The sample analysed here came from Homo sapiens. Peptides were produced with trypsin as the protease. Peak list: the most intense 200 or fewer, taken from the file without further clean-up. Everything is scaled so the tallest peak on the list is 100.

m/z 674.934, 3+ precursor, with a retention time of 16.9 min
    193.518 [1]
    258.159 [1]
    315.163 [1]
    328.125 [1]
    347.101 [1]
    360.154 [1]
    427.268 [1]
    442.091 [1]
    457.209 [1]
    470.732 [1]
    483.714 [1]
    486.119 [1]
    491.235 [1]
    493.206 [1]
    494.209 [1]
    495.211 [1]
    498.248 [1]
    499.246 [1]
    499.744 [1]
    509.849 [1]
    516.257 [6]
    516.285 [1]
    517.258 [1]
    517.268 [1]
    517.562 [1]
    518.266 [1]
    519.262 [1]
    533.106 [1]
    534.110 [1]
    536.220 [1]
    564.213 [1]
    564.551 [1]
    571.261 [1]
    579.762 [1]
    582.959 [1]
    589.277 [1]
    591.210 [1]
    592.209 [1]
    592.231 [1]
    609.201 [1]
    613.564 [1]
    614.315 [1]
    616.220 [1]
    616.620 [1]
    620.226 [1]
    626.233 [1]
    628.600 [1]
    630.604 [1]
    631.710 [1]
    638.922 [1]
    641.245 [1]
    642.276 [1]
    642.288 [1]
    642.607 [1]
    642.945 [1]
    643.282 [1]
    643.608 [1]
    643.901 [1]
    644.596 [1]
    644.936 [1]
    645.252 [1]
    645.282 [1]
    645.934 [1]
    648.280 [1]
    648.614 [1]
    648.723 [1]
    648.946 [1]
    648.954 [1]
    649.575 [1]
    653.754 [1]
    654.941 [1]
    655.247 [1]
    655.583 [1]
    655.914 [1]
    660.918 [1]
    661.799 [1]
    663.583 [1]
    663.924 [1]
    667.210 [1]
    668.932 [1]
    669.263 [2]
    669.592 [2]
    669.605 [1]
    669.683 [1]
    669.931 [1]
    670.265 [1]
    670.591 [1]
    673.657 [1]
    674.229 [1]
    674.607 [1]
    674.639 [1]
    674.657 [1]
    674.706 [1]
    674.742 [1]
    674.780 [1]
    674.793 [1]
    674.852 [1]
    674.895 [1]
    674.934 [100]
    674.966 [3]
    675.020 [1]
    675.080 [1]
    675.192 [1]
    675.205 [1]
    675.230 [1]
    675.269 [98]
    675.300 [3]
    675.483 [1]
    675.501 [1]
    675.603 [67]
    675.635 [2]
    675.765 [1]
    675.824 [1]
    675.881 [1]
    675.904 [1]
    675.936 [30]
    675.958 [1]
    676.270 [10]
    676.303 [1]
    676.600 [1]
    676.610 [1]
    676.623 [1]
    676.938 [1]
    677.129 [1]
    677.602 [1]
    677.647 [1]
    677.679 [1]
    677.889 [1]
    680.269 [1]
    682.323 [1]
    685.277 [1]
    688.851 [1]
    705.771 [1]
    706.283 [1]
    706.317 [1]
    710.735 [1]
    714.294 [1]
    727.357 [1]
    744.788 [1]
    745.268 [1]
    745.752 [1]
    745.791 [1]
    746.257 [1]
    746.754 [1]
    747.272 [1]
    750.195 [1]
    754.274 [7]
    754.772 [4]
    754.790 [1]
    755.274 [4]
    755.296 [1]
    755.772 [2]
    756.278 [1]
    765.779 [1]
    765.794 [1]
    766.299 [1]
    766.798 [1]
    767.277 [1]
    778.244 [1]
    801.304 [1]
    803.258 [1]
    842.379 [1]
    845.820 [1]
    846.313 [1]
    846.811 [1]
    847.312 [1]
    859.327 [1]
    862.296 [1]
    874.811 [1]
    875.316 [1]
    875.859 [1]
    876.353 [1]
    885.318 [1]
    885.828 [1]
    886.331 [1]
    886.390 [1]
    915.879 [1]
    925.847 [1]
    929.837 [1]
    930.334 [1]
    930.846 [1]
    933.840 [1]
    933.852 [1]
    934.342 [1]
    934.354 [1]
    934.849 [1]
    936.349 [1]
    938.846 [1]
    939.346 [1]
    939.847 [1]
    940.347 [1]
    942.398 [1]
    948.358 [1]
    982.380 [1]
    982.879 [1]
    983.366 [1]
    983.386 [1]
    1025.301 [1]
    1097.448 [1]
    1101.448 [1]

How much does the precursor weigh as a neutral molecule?
Take the m/z, subtract 1.00728, multiply what remains by 3, and you get 2021.780 Da.

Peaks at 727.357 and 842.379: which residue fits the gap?
The spacing comes out at 115.022. That corresponds to aspartate (D), residue mass 115.027.

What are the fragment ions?
315.163: y3-H2O | 347.101: int EC(+57.02)G | 360.154: int PFD | 457.209: int PFDP | 491.235: b8-NH3 2+ | 493.206: y4 | 494.209: y4 M+1 | 498.248: b4-H2O | 516.257: b4 | 517.258: b4 M+1 | 579.762: b9 2+ | 591.210: y8 2+ | 642.276: p-H3PO4 3+ | 642.607: p-H3PO4 3+ M+1 | 642.945: p-H3PO4 3+ M+2 | 643.282: p-H3PO4 3+ M+3 | 648.723: y9 2+ | 668.932: p-H2O 3+ | 669.263: p-NH3 3+ | 669.592: p-NH3 3+ M+1 | 669.931: p-NH3 3+ M+2 | 670.265: p-NH3 3+ M+3 | 674.934: p 3+ | 675.192: int DRC(+57.02)Y(+79.97) | 727.357: b6 | 745.268: y11-H2O 2+ | 745.752: y11-NH3 2+ | 746.257: y11-NH3 2+ M+1 | 746.754: y11-NH3 2+ M+2 | 754.274: y11 2+ | 754.772: y11 2+ M+1 | 755.274: y11 2+ M+2 | 755.772: y11 2+ M+3 | 765.794: b11 2+ | 766.299: b11 2+ M+1 | 766.798: b11 2+ M+2 | 803.258: y12-NH3 2+ | 842.379: b7 | 845.820: b12 2+ | 885.318: y13 2+ | 929.837: b14-H2O 2+ | 930.334: b14-NH3 2+ | 933.840: y14 2+ | 934.342: y14 2+ M+1 | 934.849: y14 2+ M+2 | 938.846: b14 2+ | 939.346: b14 2+ M+1 | 939.847: b14 2+ M+2 | 940.347: b14 2+ M+3 | 1025.301: y7

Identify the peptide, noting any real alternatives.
{"RPFDPNDRC(+57.02)Y(+79.97)EC(+57.02)GEK": 0.99}

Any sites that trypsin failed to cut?
1 (after R8).

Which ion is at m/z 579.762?
What appears at m/z 579.762 is b9 2+, namely the first 9 residues (RPFDPNDRC), charge 2+.

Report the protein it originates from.
Serine/arginine-rich splicing factor 7 (SRSF7, Q16629), residues 98 to 112.